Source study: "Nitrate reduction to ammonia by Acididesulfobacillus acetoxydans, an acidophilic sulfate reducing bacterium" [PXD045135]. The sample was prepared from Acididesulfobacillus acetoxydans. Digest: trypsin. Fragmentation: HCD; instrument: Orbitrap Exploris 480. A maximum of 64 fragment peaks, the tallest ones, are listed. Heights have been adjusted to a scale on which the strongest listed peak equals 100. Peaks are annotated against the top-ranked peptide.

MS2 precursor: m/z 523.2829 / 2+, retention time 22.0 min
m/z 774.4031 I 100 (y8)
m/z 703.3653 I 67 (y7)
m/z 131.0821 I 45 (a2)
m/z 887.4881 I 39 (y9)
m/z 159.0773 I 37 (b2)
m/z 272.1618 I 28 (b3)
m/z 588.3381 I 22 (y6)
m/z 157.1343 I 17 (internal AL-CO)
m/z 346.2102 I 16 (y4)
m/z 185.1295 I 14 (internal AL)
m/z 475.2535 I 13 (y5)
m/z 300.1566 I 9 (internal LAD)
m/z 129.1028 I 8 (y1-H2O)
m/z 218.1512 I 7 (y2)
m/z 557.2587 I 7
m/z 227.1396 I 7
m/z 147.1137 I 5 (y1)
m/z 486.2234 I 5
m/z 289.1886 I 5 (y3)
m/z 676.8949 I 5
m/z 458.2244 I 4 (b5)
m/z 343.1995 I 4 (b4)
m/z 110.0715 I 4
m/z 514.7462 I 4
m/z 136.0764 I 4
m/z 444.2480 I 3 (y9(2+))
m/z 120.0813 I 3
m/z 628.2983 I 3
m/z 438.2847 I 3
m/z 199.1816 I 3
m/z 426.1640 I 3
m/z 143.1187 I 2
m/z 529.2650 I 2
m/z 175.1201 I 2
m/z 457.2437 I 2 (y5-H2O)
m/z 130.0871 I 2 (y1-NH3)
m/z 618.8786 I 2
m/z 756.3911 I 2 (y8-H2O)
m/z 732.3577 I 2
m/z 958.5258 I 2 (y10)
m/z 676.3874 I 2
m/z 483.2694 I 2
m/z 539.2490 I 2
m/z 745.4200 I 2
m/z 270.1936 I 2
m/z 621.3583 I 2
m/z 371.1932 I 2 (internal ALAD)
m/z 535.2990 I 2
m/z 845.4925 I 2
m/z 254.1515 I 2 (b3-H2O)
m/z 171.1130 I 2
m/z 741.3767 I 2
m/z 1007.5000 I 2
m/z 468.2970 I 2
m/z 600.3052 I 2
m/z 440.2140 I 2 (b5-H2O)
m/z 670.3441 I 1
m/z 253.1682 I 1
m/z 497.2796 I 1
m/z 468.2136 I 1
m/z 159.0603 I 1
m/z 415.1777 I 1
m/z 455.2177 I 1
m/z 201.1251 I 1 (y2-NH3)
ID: SALADLEGAAK
How sure: 99%
Modified residues: none
Formula: C44H76N12O17
Theoretical neutral mass: 1044.5451 Da
Mass error: +5.8 ppm
Cleavages seen: 10 of 10
Organism: Acididesulfobacillus acetoxydans
Observed mass: 1044.551 Da
Stretches of unproven order: none